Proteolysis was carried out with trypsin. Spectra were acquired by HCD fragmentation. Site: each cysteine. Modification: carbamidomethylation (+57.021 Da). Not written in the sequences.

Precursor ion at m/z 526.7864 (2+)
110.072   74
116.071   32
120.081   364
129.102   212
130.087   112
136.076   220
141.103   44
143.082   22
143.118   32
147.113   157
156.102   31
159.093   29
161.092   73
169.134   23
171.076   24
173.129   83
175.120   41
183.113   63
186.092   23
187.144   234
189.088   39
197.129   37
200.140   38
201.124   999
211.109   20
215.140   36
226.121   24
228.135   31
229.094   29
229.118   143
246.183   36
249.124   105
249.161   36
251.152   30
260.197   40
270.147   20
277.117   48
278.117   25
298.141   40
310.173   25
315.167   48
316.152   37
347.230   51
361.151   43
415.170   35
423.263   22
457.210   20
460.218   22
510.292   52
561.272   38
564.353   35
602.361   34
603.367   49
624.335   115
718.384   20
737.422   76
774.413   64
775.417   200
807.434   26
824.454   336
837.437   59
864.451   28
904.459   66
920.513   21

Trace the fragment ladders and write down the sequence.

A precursor at m/z 526.7864 with charge 2+ means a neutral mass of 1051.558 Da.

The y ions, taken from the C-terminus, build up from water plus a proton (19.018):
y1 147.113: +128.095 = K
y2 246.183: +99.070 = V
y3 347.230: +101.047 = T
y4 510.292: +163.062 = Y
y5 624.335: +114.043 = N
y6 737.422: +113.087 = L/I
y7 824.454: +87.032 = S
Beyond the last y ion, up to the whole peptide (MH+): 228.11 = a mass that would fit D + L/I, or E + V, or M + P

The b series is read from the N-terminus and starts from a proton (1.007):
b2 229.118: +228.111 = a mass that would fit D + L/I, or E + V, or M + P
b3 316.152: +87.034 = S

Sequence with mass gaps: [gap 228.111]SLNYTVK. L = Leu or Ile.

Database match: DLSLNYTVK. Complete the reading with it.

The gap of 228.111 is DL, calculated 228.111.
Its calculated mass is 1051.555 Da, and the precursor gives 1051.558.

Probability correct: 0.99
Explained peaks: y1 at 147.113 | y2 at 246.183 | y3 at 347.230 | y4 at 510.292 | y5 at 624.335 | y6 at 737.422 | y7 at 824.454 | b2 at 229.118 | b3 at 316.152 | y1-H2O at 129.102 | y1-NH3 at 130.087 | y7-NH3 at 807.434 | y8-NH3 at 920.513 | b2-H2O at 211.109 | b3-H2O at 298.141 | a2 at 201.124 | internal-LN-CO at 200.140 | internal-LN at 228.135 | internal-NY at 278.117 | internal-SLN at 315.167 | imm(Y) at 136.076